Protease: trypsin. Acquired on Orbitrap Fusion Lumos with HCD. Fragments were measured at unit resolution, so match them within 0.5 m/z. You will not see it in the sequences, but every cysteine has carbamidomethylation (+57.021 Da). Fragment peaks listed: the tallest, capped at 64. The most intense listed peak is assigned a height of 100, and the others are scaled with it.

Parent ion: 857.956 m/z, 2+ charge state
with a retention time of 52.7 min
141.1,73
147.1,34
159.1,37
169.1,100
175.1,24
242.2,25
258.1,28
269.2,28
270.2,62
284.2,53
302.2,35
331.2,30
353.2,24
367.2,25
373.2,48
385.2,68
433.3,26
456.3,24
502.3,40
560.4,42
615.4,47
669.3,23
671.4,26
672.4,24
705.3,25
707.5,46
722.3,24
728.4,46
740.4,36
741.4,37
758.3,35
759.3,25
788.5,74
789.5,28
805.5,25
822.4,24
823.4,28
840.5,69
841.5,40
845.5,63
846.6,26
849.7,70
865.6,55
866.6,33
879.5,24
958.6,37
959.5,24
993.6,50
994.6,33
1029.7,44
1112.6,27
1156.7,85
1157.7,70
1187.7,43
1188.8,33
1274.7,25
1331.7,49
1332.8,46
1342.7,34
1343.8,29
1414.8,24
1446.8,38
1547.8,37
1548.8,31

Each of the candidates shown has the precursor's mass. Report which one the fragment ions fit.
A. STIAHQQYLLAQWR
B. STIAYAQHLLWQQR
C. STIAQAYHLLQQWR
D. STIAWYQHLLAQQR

STIAWYQHLLAQQR, candidate D. Matching b and y ions: 7 for A, 6 for B, 6 for C and 14 for D.

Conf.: 0.99
Annotated peaks:
175.1 → y1
502.3 → y4
615.4 → y5
728.4 → y6
865.6 → y7
433.3 → y7++
993.6 → y8
1156.7 → y9
1342.7 → y10
707.5 → y11++
302.2 → b3
373.2 → b4
722.3 → b6
805.5 → y13-H2O++
284.2 → b3-H2O
705.3 → b6-NH3
822.4 → a7
159.1 → imm(W)
866.6 → y7 isotope
994.6 → y8 isotope
1157.7 → y9 isotope
1343.8 → y10 isotope